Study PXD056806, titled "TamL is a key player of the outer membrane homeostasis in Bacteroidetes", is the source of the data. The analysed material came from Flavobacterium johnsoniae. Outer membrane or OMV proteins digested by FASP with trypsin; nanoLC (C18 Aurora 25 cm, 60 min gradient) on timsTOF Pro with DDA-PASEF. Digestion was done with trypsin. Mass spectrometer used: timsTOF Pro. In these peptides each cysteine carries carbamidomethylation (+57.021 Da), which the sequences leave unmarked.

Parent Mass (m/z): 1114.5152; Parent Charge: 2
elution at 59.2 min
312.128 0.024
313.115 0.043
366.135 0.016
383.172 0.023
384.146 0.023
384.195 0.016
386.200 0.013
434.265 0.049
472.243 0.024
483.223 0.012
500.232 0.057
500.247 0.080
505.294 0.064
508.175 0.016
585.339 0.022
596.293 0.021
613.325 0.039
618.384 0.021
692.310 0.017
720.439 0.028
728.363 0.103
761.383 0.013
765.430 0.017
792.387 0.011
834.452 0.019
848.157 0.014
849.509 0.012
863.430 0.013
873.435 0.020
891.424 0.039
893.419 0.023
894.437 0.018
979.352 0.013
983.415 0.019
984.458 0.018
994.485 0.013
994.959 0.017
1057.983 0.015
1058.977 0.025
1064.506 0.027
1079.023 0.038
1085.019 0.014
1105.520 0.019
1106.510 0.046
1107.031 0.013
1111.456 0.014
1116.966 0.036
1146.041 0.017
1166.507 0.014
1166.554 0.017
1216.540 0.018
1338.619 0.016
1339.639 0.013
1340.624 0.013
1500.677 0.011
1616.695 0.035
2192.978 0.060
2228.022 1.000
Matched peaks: 434.27 y4 | 505.29 y5 | 618.38 y6 | 834.45 y8 | 994.49 y9 | 1166.55 y11 | 1500.68 y14 | 500.25 b6 | 613.33 b7 | 728.36 b8 | 891.42 b9 | 984.46 y19-H2O 2+ | 312.13 b4-H2O | 313.12 b4-NH3 | 383.17 b5-H2O | 384.15 b5-NH3 | 483.22 b6-NH3 | 596.29 b7-NH3 | 1216.54 b13-H2O | 585.34 a7 | 863.43 a9 | 1105.52 precursor-H2O 2+ | 2228.02 precursor
Possible identities:
  NGASAVIDYGNGDCDTLASVTK - good, 90%
PTMs: only the fixed ones; Theoretical neutral mass: 2227.0063 Da; Bond coverage: 10 of 21; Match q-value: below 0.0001; Source protein: Lipoprotein (SAMN05444388_101120, A0A1M5FW67); Taxon: Flavobacterium johnsoniae; Neutral mass: 2227.016 Da; Residues the ladder does not order: N1-V6, G10-N11, G12-D13, D15-T16, S19-K22